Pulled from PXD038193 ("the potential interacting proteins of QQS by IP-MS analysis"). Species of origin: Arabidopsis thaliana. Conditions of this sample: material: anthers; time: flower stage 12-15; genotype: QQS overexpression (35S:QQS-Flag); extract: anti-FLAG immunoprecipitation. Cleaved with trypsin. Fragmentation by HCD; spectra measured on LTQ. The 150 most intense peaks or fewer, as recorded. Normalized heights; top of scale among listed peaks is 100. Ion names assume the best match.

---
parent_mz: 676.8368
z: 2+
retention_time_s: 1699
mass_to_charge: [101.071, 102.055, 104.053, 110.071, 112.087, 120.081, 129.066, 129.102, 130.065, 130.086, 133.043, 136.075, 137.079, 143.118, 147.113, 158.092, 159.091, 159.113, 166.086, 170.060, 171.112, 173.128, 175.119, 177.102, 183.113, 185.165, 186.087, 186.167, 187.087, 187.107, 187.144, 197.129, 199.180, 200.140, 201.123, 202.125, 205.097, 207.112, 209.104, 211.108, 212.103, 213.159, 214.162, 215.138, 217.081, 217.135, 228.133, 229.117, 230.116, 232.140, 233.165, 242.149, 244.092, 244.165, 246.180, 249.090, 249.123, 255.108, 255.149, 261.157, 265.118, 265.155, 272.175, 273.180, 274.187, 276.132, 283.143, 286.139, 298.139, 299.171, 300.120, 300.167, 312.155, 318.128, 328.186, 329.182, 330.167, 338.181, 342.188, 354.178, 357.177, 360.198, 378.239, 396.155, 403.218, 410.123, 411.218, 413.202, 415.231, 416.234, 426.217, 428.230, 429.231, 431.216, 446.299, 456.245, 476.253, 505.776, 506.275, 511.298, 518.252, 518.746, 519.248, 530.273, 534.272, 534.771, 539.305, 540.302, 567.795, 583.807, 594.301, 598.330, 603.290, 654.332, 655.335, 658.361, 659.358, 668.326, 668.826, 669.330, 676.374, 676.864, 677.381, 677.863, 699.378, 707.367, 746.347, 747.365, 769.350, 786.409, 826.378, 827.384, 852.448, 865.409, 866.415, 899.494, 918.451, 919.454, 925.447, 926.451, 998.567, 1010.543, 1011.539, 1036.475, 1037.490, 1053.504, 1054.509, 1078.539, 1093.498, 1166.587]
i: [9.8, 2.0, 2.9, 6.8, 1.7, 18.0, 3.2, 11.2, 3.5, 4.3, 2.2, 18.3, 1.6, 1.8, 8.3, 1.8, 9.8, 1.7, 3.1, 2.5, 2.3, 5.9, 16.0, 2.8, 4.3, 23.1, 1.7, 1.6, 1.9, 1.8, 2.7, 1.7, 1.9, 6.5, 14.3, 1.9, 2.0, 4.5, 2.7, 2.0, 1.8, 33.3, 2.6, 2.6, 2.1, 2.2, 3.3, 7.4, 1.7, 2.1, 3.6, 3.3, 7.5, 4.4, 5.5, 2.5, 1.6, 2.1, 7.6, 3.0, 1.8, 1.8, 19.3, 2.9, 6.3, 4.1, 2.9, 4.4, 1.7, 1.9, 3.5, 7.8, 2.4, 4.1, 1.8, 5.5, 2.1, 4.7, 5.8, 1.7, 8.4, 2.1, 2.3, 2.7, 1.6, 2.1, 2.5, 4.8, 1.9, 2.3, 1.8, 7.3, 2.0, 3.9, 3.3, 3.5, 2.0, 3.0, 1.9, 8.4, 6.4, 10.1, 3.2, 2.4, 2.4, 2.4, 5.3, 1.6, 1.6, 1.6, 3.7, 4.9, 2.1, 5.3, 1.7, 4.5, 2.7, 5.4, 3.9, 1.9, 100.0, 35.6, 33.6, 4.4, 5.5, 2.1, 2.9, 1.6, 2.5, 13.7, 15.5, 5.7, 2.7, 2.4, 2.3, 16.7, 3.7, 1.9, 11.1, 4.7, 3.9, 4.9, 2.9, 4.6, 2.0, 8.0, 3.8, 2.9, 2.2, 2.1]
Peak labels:
| m/z | ion |
|---|---|
| 175.12 | y1+ +R |
| 426.22 | y3+ +NH |
| 539.31 | y4+ +L |
| 654.33 | y5+ +D |
| 769.35 | y6+ +D |
| 826.38 | y7+ +G |
| 925.45 | y8+ +V |
| 1053.50 | y9+ +Q |
| 1166.59 | y10+ +L |
| 300.17 | b2+ +WL |
| 428.23 | b3+ +Q |
| 158.09 | y1-NH3+ |
| 1036.48 | y9-NH3+ |
| 518.25 | y9-H2O++ |
| 518.75 | y9-NH3++ |
| 272.18 | a2+ |
| 668.33 | prec-NH3++ |
| 101.07 | imm Q |
| 110.07 | imm H |
| 112.09 | imm R-NH3 |
| 159.09 | imm W |
| 273.18 | a2+ iso1 |
| 429.23 | b3+ iso1 |
| 519.25 | y9-NH3++ iso1 |
| 655.34 | y5+ iso1 |
| 668.83 | prec-NH3++ iso1 |
| 669.33 | prec-NH3++ iso2 |
| 827.38 | y7+ iso1 |
| 926.45 | y8+ iso1 |
| 1054.51 | y9+ iso1 |
Assignment: WLQVGDDLNHR
Confidence: 99%
Mods: none
Precursor mass error: -3.1 ppm
Bonds covered: 9 of 10
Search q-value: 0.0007
Observed mass: 1351.659 Da
Specificity: one end was not made by the enzyme